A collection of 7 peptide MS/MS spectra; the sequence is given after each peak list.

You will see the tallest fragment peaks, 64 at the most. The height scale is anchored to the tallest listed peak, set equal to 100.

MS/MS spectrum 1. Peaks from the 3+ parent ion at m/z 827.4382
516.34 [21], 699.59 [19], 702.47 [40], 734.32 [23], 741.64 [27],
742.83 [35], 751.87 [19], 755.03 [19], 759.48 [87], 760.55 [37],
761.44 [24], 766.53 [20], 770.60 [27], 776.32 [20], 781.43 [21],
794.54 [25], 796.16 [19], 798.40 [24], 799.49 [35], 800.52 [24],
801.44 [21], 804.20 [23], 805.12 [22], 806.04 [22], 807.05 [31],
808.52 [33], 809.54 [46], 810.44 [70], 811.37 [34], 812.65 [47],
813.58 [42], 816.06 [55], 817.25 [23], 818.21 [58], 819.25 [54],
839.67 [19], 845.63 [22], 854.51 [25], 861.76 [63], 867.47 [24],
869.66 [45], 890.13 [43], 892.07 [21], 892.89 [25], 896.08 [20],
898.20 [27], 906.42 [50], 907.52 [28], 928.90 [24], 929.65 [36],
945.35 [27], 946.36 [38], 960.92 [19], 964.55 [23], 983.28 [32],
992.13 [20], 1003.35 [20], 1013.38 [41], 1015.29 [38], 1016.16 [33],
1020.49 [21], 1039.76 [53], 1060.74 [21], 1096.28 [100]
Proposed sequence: SIVNWVVNFITDYVAGWIIDR, probability 0.90
Precursor mass error: +1.1 ppm
Fragment ions: 516.34 (y4) | 702.47 (y5) | 759.48 (y6) | 929.65 (y8) | 699.59 (b6) | 798.40 (b7) | 861.76 (b15++) | 890.13 (b16++) | 983.28 (b17++) | 1039.76 (b18++) | 1096.28 (b19++) | 760.55 (y6 isotope)

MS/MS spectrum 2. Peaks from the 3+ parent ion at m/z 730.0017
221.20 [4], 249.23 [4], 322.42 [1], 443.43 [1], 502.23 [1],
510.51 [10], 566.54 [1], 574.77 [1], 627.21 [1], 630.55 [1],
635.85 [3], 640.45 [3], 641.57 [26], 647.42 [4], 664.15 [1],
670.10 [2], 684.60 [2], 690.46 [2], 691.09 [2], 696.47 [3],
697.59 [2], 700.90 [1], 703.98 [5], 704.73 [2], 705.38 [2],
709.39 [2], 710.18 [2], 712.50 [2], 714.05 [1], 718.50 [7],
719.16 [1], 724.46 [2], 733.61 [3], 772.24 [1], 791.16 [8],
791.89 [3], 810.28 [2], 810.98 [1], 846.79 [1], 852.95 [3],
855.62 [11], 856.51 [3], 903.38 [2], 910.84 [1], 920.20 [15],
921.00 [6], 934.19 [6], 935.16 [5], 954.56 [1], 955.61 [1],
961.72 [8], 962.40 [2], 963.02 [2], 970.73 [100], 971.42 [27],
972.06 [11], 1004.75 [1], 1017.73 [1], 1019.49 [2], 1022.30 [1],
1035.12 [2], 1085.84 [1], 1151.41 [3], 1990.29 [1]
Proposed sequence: TFTEEDWMEPEKLNAYGK, probability 0.90
Precursor mass error: +0.1 ppm
Fragment ions: 1019.49 (y9) | 510.51 (y9++) | 640.45 (y11++) | 733.61 (y12++) | 791.16 (y13++) | 855.62 (y14++) | 920.20 (y15++) | 970.73 (y16++) | 696.47 (y17+++) | 249.23 (b2) | 961.72 (y16-H2O++) | 641.57 (y16-H2O+++) | 705.38 (b6-H2O) | 1151.41 (b9-H2O) | 221.20 (a2)

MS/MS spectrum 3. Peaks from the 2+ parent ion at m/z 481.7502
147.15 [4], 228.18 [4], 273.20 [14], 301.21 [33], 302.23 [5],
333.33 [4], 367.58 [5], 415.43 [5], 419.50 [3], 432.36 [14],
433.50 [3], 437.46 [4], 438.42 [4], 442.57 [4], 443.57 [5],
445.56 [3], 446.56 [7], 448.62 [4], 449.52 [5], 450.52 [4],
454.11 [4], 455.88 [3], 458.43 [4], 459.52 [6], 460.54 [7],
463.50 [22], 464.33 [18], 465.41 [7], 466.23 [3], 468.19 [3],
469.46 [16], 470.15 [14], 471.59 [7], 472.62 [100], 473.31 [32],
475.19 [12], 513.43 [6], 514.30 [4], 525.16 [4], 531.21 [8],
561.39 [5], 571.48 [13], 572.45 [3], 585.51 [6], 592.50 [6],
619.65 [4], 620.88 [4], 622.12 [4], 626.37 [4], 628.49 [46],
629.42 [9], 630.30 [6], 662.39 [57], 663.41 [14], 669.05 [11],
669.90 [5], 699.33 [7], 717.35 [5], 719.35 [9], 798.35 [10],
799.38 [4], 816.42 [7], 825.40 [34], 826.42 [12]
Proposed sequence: HYTEVSVK, probability 0.99
Precursor mass error: -1.1 ppm
Fragment ions: 147.15 (y1) | 333.33 (y3) | 432.36 (y4) | 561.39 (y5) | 662.39 (y6) | 825.40 (y7) | 301.21 (b2) | 531.21 (b4) | 630.30 (b5) | 717.35 (b6) | 816.42 (b7) | 228.18 (y2-H2O) | 699.33 (b6-H2O) | 798.35 (b7-H2O) | 273.20 (a2) | 472.62 (prec-H2O++) | 433.50 (y4 isotope) | 663.41 (y6 isotope) | 799.38 (b7-H2O isotope) | 826.42 (y7 isotope)

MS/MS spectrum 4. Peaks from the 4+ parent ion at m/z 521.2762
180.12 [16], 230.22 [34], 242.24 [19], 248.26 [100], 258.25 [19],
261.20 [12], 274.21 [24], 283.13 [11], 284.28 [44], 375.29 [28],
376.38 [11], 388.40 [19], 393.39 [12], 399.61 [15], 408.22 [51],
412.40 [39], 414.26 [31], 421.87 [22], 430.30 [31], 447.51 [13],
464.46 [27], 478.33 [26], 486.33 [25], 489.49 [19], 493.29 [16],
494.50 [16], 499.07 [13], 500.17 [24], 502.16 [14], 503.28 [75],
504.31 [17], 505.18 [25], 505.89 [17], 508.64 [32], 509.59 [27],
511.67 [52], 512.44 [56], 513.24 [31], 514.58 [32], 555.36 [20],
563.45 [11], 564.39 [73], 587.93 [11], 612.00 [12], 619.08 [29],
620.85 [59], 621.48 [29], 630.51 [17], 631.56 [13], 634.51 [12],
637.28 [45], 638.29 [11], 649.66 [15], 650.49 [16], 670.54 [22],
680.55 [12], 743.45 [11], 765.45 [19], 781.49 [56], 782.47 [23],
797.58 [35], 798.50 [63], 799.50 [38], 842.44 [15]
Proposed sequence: IKGSDELVLVTEHGDLGGSR, probability 0.99
Precursor mass error: +0.2 ppm
Fragment ions: 798.50 (y8) | 464.46 (y9++) | 514.58 (y10++) | 564.39 (y11++) | 620.85 (y12++) | 414.26 (y12+++) | 670.54 (y13++) | 242.24 (b2) | 743.45 (b7) | 842.44 (b8) | 421.87 (b8++) | 478.33 (b9++) | 797.58 (b15++) | 799.50 (y8 isotope)

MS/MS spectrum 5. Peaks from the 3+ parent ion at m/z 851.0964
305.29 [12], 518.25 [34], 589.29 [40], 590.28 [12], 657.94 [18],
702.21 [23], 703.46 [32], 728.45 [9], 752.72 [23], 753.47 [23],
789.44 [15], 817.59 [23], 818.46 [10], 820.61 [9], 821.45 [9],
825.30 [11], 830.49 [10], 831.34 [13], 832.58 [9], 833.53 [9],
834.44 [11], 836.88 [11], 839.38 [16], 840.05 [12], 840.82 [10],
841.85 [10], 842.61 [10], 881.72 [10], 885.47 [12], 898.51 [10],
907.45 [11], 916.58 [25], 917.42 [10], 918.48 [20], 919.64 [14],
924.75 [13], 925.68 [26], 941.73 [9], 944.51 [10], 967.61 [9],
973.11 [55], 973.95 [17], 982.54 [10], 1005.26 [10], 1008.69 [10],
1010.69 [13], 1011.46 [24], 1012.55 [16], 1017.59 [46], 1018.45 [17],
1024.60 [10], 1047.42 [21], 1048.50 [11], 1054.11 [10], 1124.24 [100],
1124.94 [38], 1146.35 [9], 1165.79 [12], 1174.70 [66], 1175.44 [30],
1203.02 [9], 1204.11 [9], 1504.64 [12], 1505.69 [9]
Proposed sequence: TPLQGAQTTIYC[Carbamidomethyl]AVEESLANVTGK, probability 0.90
Precursor mass error: +1.5 ppm
Fragment ions: 518.25 (y5) | 589.29 (y6) | 789.44 (y8) | 918.48 (y9) | 1047.42 (y10) | 898.51 (b9) | 1011.46 (b10) | 703.46 (b13++) | 1504.64 (b14) | 752.72 (b14++) | 817.59 (b15++) | 925.68 (b17++) | 1017.59 (b19++) | 1124.24 (b21++) | 1174.70 (b22++) | 1203.02 (b23++) | 916.58 (b17-H2O++) | 973.11 (b18-H2O++) | 1008.69 (b19-H2O++) | 590.28 (y6 isotope) | 919.64 (y9 isotope) | 1012.55 (b10 isotope) | 1048.50 (y10 isotope) | 1505.69 (b14 isotope)

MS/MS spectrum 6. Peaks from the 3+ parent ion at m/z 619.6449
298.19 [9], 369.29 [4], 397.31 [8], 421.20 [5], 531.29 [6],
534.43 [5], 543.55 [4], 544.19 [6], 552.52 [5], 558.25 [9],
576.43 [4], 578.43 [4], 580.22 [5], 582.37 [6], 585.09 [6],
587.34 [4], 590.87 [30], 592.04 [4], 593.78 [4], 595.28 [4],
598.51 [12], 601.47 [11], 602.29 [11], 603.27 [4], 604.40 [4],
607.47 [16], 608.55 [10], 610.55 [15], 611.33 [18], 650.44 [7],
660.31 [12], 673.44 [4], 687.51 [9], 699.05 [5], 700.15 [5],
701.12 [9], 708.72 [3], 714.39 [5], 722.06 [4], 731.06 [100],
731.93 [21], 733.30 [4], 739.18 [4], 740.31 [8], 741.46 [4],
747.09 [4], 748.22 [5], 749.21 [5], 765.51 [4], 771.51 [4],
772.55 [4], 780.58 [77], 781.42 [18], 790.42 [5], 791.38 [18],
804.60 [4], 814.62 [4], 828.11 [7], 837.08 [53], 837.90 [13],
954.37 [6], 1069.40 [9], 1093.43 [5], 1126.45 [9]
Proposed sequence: SPIVSETNWEVAHM[Oxidation]IK, probability 0.90
Precursor mass error: -0.5 ppm
Fragment ions: 544.19 (y4) | 687.51 (y11++) | 731.06 (y12++) | 780.58 (y13++) | 837.08 (y14++) | 590.87 (y15+++) | 298.19 (b3) | 397.31 (b4) | 595.28 (b6-H2O) | 1126.45 (y9-NH3 or b10-NH3)

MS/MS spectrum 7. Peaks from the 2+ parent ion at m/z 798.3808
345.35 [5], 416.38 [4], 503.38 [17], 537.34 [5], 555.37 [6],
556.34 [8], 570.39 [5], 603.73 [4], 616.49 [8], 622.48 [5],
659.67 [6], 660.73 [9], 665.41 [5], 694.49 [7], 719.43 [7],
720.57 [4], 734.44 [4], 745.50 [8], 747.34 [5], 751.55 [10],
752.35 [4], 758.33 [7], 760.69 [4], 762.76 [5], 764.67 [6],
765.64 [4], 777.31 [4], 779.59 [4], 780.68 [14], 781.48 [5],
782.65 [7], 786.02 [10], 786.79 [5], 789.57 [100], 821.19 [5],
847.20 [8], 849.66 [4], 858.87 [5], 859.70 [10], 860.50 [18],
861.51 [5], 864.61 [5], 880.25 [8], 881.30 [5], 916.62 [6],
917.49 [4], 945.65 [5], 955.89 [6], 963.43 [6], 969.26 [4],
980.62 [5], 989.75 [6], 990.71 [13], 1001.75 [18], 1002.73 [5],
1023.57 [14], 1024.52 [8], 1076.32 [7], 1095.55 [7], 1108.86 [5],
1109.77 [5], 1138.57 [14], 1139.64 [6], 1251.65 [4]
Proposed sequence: QSELDYDEISAAVR, probability 0.99
Precursor mass error: -0.3 ppm
Fragment ions: 345.35 (y3) | 416.38 (y4) | 503.38 (y5) | 616.49 (y6) | 745.50 (y7) | 860.50 (y8) | 1023.57 (y9) | 1138.57 (y10) | 734.44 (y13++) | 555.37 (b5-H2O) | 556.34 (b5-NH3) | 719.43 (b6-NH3) | 963.43 (b8-NH3) | 789.57 (prec-H2O++) | 861.51 (y8 isotope) | 1024.52 (y9 isotope) | 1139.64 (y10 isotope)

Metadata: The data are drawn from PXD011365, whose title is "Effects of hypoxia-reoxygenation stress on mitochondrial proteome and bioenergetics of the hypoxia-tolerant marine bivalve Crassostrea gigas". Sampled organism(s): Magallana gigas. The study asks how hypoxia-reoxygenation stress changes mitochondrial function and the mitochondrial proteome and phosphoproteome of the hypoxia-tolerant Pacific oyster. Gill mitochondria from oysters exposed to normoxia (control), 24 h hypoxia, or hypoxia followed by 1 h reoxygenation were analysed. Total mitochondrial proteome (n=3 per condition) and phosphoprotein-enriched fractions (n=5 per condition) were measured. The digestion used trypsin. Expect fragment mass errors of up to 0.5 m/z.